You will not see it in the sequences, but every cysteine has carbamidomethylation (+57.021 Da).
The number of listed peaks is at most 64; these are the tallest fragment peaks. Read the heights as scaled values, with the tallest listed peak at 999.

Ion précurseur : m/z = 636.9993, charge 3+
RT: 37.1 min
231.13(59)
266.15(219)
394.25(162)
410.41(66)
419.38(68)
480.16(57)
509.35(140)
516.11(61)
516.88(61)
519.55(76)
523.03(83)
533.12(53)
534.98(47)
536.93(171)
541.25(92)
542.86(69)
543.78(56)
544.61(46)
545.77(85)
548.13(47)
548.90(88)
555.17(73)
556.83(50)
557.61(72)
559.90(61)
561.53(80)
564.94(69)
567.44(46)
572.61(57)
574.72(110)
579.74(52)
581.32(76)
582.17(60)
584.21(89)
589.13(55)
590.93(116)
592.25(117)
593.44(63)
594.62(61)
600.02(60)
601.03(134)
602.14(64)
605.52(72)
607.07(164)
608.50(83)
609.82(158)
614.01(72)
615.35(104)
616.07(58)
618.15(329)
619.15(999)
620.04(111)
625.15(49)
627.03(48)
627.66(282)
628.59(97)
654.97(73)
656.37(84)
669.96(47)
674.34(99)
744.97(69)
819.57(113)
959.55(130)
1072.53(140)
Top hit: [-17.0265]-QVSVGKDVYLYGTINNR, probability 90%
Chemical formula: C85H133N23O27; Precursor mass error: +1.0 ppm; Share of listed intensity explained: 17%; Bonds covered: 4 of 16; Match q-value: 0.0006; Observed mass: 1907.976 Da; Order not shown by the fragments: Q1-D7, V8-Y9, G12-R17
Peak assignments: b10^2+ (536.93); y10^2+ (607.07); b11^2+ (618.15); y6-H2O (656.37); y6 (674.34); b9 (959.55); b10 (1072.53)

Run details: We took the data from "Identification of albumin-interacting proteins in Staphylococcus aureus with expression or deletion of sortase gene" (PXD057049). This sample is of Staphylococcus aureus origin. Recorded for this sample: genotype: wild type; treatment: albumin bait; extract: albumin pull-down. Proteolysis: trypsin. How were the spectra acquired? On LTQ Orbitrap Elite, using CID. Fragment m/z values are accurate only to about 0.5.